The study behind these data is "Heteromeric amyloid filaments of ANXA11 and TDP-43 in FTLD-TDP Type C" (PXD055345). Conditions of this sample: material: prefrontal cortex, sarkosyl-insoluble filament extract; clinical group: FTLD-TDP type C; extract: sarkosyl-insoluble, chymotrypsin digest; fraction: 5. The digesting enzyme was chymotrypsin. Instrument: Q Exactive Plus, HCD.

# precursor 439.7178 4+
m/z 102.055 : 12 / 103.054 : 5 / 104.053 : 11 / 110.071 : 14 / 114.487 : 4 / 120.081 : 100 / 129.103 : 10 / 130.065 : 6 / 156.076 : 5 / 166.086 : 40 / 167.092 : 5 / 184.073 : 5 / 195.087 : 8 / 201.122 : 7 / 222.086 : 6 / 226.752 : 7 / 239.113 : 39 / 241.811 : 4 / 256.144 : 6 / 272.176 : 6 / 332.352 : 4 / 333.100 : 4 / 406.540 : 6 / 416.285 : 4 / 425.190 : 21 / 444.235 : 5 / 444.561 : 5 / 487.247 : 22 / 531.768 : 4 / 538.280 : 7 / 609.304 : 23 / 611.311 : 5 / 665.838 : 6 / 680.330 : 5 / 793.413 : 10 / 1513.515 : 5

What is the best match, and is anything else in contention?
THWIEGDKLHLEMF
Certainty: 0.99
Alternative assignments: none in contention

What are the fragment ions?
imm. E: 102.06
imm. M: 104.05
imm. H: 110.07
imm. F: 120.08
y1: 166.09
b2: 239.11
b10+++: 406.54
b3: 425.19
b11+++: 444.24
y11+++: 444.56
b12+++: 487.25
b9-H2O++: 531.77
b4: 538.28
b10++: 609.30
b11++: 665.84

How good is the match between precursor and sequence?
Computed m/z 439.7185, giving -1.7 ppm error.

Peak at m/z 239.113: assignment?
For m/z 239.113, the assignment is b2: the first 2 residues (TH), charge 1+.

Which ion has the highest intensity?
Peak m/z 120.081 -> imm. F: the immonium ion of phenylalanine.

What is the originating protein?
Retinoid-binding protein 7 (RBP7, Q96R05), residues 108 to 121.